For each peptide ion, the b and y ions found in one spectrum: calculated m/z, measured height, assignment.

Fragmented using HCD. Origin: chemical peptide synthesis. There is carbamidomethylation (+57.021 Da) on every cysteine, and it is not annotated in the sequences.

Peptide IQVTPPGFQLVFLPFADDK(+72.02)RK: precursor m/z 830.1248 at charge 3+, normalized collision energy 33
• MZ=147.113|INT=109 [y1]
• MZ=242.150|INT=968 [b2]
• MZ=341.218|INT=256 [b3]
• MZ=442.266|INT=109 [b4]
• MZ=503.330|INT=239 [y3]
• MZ=524.775|INT=161 [y8++]
• MZ=618.357|INT=80 [y4]
• MZ=804.421|INT=88 [y6]
• MZ=840.461|INT=48 [b8]
• MZ=951.489|INT=88 [y7]
• MZ=975.528|INT=117 [y16++]
• MZ=1024.054|INT=999 [y17++]
• MZ=1048.542|INT=571 [y8]
• MZ=1161.626|INT=106 [y9]
• MZ=1308.695|INT=234 [y10]
• MZ=1407.763|INT=147 [y11]
• MZ=1648.906|INT=55 [y13]

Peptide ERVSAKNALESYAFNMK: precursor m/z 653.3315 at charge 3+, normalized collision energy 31
• MZ=147.113|INT=468 [y1]
• MZ=278.153|INT=212 [y2]
• MZ=392.196|INT=653 [y3]
• MZ=539.265|INT=488 [y4]
• MZ=543.289|INT=50 [b5]
• MZ=551.766|INT=43 [y9++]
• MZ=610.302|INT=647 [y5]
• MZ=708.353|INT=18 [y12++]
• MZ=773.365|INT=219 [y6]
• MZ=787.388|INT=46 [y14++]
• MZ=860.397|INT=999 [y7]
• MZ=989.440|INT=462 [y8]
• MZ=1102.524|INT=9 [y9]

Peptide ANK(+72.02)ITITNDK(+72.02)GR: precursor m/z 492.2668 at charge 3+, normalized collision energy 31
• MZ=175.119|INT=379 [y1]
• MZ=186.087|INT=999 [b2]
• MZ=216.632|INT=36 [y3++]
• MZ=232.140|INT=132 [y2]
• MZ=300.671|INT=49 [b5++]
• MZ=331.167|INT=132 [y5++]
• MZ=357.213|INT=16 [b6++]
• MZ=386.203|INT=554 [b3]
• MZ=432.257|INT=146 [y3]
• MZ=499.287|INT=97 [b4]
• MZ=545.299|INT=14 [y9++]
• MZ=547.283|INT=64 [y4]
• MZ=600.335|INT=133 [b5]
• MZ=645.357|INT=20 [y10++]
• MZ=661.326|INT=260 [y5]
• MZ=702.378|INT=15 [y11++]
• MZ=762.374|INT=166 [y6]
• MZ=875.458|INT=22 [y7]

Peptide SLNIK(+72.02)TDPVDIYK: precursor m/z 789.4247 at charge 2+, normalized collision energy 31
• MZ=147.113|INT=184 [y1]
• MZ=201.123|INT=551 [b2]
• MZ=310.176|INT=361 [y2]
• MZ=315.166|INT=999 [b3]
• MZ=422.724|INT=1 [b7++]
• MZ=423.260|INT=158 [y3]
• MZ=428.250|INT=360 [b4]
• MZ=538.287|INT=207 [y4]
• MZ=575.803|INT=100 [y9++]
• MZ=578.298|INT=13 [b10++]
• MZ=628.366|INT=144 [b5]
• MZ=632.345|INT=33 [y10++]
• MZ=689.367|INT=14 [y11++]
• MZ=734.408|INT=884 [y6]
• MZ=844.441|INT=7 [b7]
• MZ=849.435|INT=252 [y7]
• MZ=950.483|INT=681 [y8]
• MZ=1040.562|INT=1 [b9]
• MZ=1150.599|INT=634 [y9]
• MZ=1155.589|INT=2 [b10]
• MZ=1263.683|INT=144 [y10]
• MZ=1268.673|INT=6 [b11]
• MZ=1377.726|INT=60 [y11]

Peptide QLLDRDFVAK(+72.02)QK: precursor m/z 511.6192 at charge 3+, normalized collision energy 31
• MZ=147.113|INT=770 [y1]
• MZ=242.150|INT=338 [b2]
• MZ=273.666|INT=47 [y4++]
• MZ=275.171|INT=166 [y2]
• MZ=313.685|INT=43 [b5++]
• MZ=371.198|INT=45 [b6++]
• MZ=475.287|INT=266 [y3]
• MZ=529.785|INT=59 [b9++]
• MZ=532.298|INT=141 [y8++]
• MZ=546.325|INT=999 [y4]
• MZ=589.812|INT=266 [y9++]
• MZ=626.362|INT=57 [b5]
• MZ=629.843|INT=133 [b10++]
• MZ=645.393|INT=475 [y5]
• MZ=646.354|INT=835 [y10++]
• MZ=693.872|INT=35 [b11++]
• MZ=702.896|INT=141 [y11++]
• MZ=741.389|INT=111 [b6]
• MZ=792.461|INT=56 [y6]
• MZ=888.457|INT=67 [b7]
• MZ=907.488|INT=10 [y7]
• MZ=987.526|INT=59 [b8]
• MZ=1058.563|INT=15 [b9]

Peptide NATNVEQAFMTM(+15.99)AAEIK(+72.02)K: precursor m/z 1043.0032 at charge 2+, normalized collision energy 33
• MZ=147.113|INT=304 [y1]
• MZ=186.087|INT=665 [b2]
• MZ=287.135|INT=367 [b3]
• MZ=347.229|INT=999 [y2]
• MZ=401.178|INT=464 [b4]
• MZ=460.313|INT=582 [y3]
• MZ=500.246|INT=683 [b5]
• MZ=589.356|INT=351 [y4]
• MZ=629.289|INT=144 [b6]
• MZ=660.393|INT=387 [y5]
• MZ=731.430|INT=390 [y6]
• MZ=828.385|INT=147 [b8]
• MZ=878.465|INT=112 [y7]
• MZ=979.513|INT=432 [y8]
• MZ=1110.553|INT=462 [y9]
• MZ=1257.622|INT=574 [y10]
• MZ=1328.659|INT=402 [y11]
• MZ=1456.717|INT=249 [y12]
• MZ=1585.760|INT=343 [y13]

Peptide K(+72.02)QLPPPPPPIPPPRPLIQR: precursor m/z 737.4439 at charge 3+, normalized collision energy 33
• MZ=175.119|INT=118 [y1]
• MZ=329.182|INT=562 [b2]
• MZ=442.266|INT=360 [b3]
• MZ=537.333|INT=61 [y9++]
• MZ=539.319|INT=12 [b4]
• MZ=626.398|INT=23 [y5]
• MZ=642.401|INT=72 [y11++]
• MZ=690.927|INT=311 [y12++]
• MZ=739.454|INT=505 [y13++]
• MZ=787.980|INT=999 [y14++]
• MZ=836.506|INT=663 [y15++]
• MZ=885.033|INT=862 [y16++]
• MZ=941.575|INT=141 [y17++]
• MZ=1073.658|INT=56 [y9]
• MZ=1283.795|INT=21 [y11]
• MZ=1380.847|INT=54 [y12]
• MZ=1477.900|INT=34 [y13]
• MZ=1574.953|INT=32 [y14]

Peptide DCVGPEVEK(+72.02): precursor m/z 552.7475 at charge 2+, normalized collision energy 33
• MZ=348.177|INT=253 [y2]
• MZ=432.155|INT=43 [b4]
• MZ=447.245|INT=127 [y3]
• MZ=495.234|INT=72 [y8++]
• MZ=576.288|INT=36 [y4]
• MZ=673.340|INT=233 [y5]
• MZ=730.362|INT=999 [y6]
• MZ=829.430|INT=555 [y7]

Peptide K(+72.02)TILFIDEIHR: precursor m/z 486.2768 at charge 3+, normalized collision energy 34
• MZ=156.593|INT=81 [y2++]
• MZ=175.119|INT=999 [y1]
• MZ=208.131|INT=73 [b3++]
• MZ=302.171|INT=234 [b2]
• MZ=312.178|INT=207 [y2]
• MZ=415.255|INT=308 [b3]
• MZ=425.262|INT=181 [y3]
• MZ=528.339|INT=94 [b4]
• MZ=554.305|INT=356 [y4]
• MZ=669.331|INT=717 [y5]
• MZ=782.416|INT=302 [y6]
• MZ=929.484|INT=250 [y7]
• MZ=1042.568|INT=109 [y8]

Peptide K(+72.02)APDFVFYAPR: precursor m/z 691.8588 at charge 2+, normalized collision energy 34
• MZ=175.119|INT=55 [y1]
• MZ=272.160|INT=128 [b2]
• MZ=272.172|INT=45 [y2]
• MZ=343.209|INT=71 [y3]
• MZ=369.213|INT=15 [b3]
• MZ=439.226|INT=4 [b7++]
• MZ=506.272|INT=126 [y4]
• MZ=556.277|INT=46 [b9++]
• MZ=556.282|INT=46 [y9++]
• MZ=591.801|INT=5 [y10++]
• MZ=631.309|INT=5 [b5]
• MZ=653.341|INT=324 [y5]
• MZ=752.409|INT=149 [y6]
• MZ=899.477|INT=312 [y7]
• MZ=1014.504|INT=164 [y8]
• MZ=1111.546|INT=999 [b9]
• MZ=1111.557|INT=999 [y9]
• MZ=1182.594|INT=89 [y10]

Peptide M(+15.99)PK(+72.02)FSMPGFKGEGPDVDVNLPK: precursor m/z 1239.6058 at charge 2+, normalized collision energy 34
• MZ=244.166|INT=63 [y2]
• MZ=245.095|INT=28 [b2]
• MZ=471.293|INT=76 [y4]
• MZ=570.361|INT=66 [y5]
• MZ=685.388|INT=75 [y6]
• MZ=784.456|INT=59 [y7]
• MZ=1053.557|INT=71 [y10]
• MZ=1239.622|INT=999 [y12]

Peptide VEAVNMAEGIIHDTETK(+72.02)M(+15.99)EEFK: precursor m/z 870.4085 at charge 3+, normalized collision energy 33
• MZ=147.113|INT=203 [y1]
• MZ=229.118|INT=999 [b2]
• MZ=294.181|INT=203 [y2]
• MZ=300.155|INT=841 [b3]
• MZ=399.224|INT=75 [b4]
• MZ=423.224|INT=84 [y3]
• MZ=513.267|INT=45 [b5]
• MZ=552.266|INT=97 [y4]
• MZ=699.302|INT=93 [y5]
• MZ=741.824|INT=69 [y11++]
• MZ=798.367|INT=62 [y12++]
• MZ=883.419|INT=100 [y14++]
• MZ=947.941|INT=69 [y15++]
• MZ=983.459|INT=134 [y16++]
• MZ=1000.466|INT=115 [y7]
• MZ=1048.979|INT=123 [y17++]
• MZ=1106.001|INT=300 [y18++]
• MZ=1129.508|INT=59 [y8]
• MZ=1155.535|INT=69 [y19++]
• MZ=1191.054|INT=120 [y20++]
• MZ=1230.556|INT=102 [y9]
• MZ=1345.583|INT=168 [y10]
• MZ=1482.642|INT=199 [y11]
• MZ=1595.726|INT=129 [y12]

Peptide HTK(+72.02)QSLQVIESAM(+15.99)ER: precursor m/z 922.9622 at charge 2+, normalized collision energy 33
• MZ=175.119|INT=442 [y1]
• MZ=239.114|INT=999 [b2]
• MZ=304.162|INT=106 [y2]
• MZ=439.230|INT=227 [b3]
• MZ=567.289|INT=236 [b4]
• MZ=609.266|INT=207 [y5]
• MZ=654.321|INT=138 [b5]
• MZ=738.309|INT=161 [y6]
• MZ=767.405|INT=160 [b6]
• MZ=851.393|INT=301 [y7]
• MZ=895.463|INT=280 [b7]
• MZ=950.461|INT=183 [y8]
• MZ=994.532|INT=158 [b8]
• MZ=1078.520|INT=339 [y9]
• MZ=1107.616|INT=83 [b9]
• MZ=1191.604|INT=150 [y10]
• MZ=1278.636|INT=291 [y11]
• MZ=1406.694|INT=256 [y12]
• MZ=1606.811|INT=270 [y13]
• MZ=1707.858|INT=69 [y14]